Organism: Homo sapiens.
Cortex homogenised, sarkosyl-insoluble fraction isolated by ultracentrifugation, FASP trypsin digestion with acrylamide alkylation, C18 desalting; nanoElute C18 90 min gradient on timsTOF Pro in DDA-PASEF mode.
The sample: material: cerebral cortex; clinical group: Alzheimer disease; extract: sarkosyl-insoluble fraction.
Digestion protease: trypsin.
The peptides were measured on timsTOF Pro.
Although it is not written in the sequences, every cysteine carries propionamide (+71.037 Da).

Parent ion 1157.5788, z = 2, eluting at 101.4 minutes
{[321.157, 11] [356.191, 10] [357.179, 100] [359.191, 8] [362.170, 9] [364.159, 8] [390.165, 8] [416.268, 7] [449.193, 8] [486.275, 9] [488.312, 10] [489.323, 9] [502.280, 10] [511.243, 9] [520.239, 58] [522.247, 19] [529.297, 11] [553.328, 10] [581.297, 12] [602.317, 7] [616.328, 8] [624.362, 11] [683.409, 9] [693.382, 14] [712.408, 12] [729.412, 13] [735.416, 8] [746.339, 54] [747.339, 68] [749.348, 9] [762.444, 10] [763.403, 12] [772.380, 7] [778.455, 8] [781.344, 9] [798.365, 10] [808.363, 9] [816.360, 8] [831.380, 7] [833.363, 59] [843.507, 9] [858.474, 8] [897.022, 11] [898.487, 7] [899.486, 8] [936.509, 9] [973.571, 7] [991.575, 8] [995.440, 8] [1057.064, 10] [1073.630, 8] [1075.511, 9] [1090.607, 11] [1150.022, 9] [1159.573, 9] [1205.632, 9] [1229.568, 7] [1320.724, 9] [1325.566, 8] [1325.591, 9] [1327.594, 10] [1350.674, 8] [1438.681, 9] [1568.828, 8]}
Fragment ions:
357.179  y4
520.239  y5
746.339  y7
833.363  y8
1325.591  y12
1438.681  y13
529.297  b5
616.328  b6
729.412  b7
1090.607  b10
1205.632  b11
1568.828  b14
858.474  b8-H2O
390.165  internal PEY
Candidate peptides: {"STLINSLFLTDLYSPEYPGPS": 0.99}
Mods: none | Formula: C107H160N22O35 | Bond coverage: 11 of 20 | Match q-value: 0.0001 | Taxon: Homo sapiens | Neutral mass: 2313.143 Da | Termini: one end was not made by the enzyme | Order taken from the database: S1-N5, L12-Y13, P15-E16, P18-S21